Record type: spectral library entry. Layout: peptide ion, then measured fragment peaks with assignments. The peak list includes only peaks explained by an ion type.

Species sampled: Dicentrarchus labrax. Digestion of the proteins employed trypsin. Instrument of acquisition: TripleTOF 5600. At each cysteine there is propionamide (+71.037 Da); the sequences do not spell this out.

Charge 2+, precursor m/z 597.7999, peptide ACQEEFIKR
m/z 120.079 I 15 (immonium F), m/z 218.098 I 44 (a2), m/z 246.094 I 22 (b2)
m/z 303.111 I 11 (int(CQ)), m/z 303.216 I 22 (y2), m/z 416.296 I 15 (y3)
m/z 466.749 I 19 (y7-NH3++), m/z 562.284 I 19 (y8++), m/z 563.364 I 15 (y4)
m/z 675.375 I 11 (y5-NH3), m/z 692.407 I 41 (y5), m/z 821.454 I 94 (y6)
m/z 892.378 I 7 (b7), m/z 932.487 I 22 (y7-NH3), m/z 949.508 I 100 (y7)
Match confidence: 99%